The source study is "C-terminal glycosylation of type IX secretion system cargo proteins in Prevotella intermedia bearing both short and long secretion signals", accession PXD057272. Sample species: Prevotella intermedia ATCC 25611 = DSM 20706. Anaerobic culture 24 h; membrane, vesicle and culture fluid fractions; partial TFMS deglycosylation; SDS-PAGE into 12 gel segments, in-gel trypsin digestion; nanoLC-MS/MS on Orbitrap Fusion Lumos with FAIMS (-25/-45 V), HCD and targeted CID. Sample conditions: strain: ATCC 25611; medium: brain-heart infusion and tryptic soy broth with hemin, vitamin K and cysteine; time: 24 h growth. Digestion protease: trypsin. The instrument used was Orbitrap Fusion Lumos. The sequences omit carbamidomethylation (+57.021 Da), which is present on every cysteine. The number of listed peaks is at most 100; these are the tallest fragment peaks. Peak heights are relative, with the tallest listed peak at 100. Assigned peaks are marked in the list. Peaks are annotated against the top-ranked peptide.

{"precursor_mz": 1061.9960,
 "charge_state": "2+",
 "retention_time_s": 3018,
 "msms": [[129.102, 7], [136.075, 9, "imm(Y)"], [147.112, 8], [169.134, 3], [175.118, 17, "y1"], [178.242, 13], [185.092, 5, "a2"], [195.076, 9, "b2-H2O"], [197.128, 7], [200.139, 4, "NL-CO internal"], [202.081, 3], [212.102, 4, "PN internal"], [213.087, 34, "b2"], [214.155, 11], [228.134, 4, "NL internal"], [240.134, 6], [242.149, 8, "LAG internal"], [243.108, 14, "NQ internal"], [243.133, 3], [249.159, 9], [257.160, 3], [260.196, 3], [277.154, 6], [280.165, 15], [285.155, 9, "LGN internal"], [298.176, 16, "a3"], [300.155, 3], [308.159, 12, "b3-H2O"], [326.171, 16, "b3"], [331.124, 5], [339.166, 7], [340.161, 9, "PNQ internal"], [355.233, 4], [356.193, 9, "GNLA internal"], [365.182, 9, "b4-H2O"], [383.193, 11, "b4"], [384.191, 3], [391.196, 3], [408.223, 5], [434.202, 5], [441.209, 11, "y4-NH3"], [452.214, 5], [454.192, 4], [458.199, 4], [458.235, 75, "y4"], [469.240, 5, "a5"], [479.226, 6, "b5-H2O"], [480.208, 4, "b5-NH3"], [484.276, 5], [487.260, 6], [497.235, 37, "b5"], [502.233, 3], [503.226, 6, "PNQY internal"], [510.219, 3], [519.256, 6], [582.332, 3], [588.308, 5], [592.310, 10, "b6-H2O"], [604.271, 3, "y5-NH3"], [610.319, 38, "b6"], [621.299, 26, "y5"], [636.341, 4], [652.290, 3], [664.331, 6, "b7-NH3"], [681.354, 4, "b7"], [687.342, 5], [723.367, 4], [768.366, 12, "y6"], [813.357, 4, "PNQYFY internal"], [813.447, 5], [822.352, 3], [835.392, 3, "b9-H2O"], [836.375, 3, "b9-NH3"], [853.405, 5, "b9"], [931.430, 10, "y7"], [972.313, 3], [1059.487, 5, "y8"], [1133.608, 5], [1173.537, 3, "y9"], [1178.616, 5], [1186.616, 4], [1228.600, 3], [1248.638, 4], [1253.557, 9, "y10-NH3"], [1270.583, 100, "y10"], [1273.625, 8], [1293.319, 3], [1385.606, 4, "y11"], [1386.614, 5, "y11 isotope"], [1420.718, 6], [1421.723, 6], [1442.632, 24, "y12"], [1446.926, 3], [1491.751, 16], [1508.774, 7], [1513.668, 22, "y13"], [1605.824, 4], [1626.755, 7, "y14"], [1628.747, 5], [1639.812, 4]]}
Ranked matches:
* (+26.02)-EGLGNLAGDPNQYFYPGER 0.85
Modified residues: an acetaldehyde adduct on the N-terminus
Theoretical neutral mass: 2121.9756 Da
Precursor mass error: +0.9 ppm
Matched intensity: 69%
Backbone bonds with an ion: 15 of 18
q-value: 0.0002
Observed mass: 2121.977 Da